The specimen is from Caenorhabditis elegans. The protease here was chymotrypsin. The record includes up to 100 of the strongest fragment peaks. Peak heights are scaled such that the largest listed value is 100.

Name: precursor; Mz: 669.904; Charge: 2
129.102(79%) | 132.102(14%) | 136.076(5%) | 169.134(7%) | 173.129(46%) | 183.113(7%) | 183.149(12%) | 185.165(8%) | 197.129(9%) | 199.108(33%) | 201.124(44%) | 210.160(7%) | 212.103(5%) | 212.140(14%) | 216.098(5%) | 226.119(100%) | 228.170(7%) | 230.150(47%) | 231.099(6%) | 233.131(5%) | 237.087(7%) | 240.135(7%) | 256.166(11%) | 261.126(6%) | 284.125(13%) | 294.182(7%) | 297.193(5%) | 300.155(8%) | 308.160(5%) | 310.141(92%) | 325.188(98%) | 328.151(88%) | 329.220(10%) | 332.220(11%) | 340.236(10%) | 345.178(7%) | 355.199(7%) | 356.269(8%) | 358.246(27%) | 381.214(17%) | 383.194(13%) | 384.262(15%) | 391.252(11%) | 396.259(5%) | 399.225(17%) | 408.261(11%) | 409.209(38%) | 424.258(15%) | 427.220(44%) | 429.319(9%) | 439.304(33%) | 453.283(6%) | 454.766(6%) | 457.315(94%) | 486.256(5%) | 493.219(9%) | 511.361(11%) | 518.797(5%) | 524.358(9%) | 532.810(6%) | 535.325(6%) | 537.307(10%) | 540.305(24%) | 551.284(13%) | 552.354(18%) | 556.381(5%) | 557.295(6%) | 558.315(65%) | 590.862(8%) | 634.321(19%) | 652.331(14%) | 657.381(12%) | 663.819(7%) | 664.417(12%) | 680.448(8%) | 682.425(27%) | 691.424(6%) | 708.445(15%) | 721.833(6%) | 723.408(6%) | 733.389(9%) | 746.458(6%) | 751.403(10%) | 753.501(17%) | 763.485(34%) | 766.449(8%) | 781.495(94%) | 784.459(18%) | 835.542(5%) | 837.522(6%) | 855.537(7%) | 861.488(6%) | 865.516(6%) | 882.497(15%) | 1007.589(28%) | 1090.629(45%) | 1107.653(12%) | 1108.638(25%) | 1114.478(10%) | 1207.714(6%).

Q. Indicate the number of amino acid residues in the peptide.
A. It contains 12 residues.

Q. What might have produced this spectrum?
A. TKKVPQVPETVL
Certainty: high, 99%

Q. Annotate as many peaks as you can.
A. 132.102 (y1), 212.140 (b2-H2O), 230.150 (b2), 310.141 (int PET-H2O), 325.188 (int VPQ), 328.151 (int PET), 332.220 (y3), 340.236 (b3-H2O), 356.269 (int KKV), 358.246 (b3), 391.252 (b7²⁺), 424.258 (int VPQV), 427.220 (int VPET), 429.319 (a4), 439.304 (b4-H2O), 453.283 (int KVPQ), 457.315 (b4), 540.305 (y5-H2O), 551.284 (int PQVPE), 558.315 (y5), 652.331 (int PQVPET), 657.381 (y6), 664.417 (b6-H2O), 682.425 (b6), 753.501 (a7), 763.485 (b7-H2O), 781.495 (b7), 882.497 (y8), 1007.589 (b9), 1090.629 (b10-H2O), 1108.638 (b10), 1207.714 (b11)

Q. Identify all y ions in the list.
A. y1, y3, y5, y6 and y8.

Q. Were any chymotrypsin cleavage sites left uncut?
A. No, none.

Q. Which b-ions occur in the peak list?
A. b2, b3, b4, b6, b7, b9, b10 and b11.

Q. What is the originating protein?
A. Large ribosomal subunit protein uL30 (rpl-7, O01802), residues 4 to 15.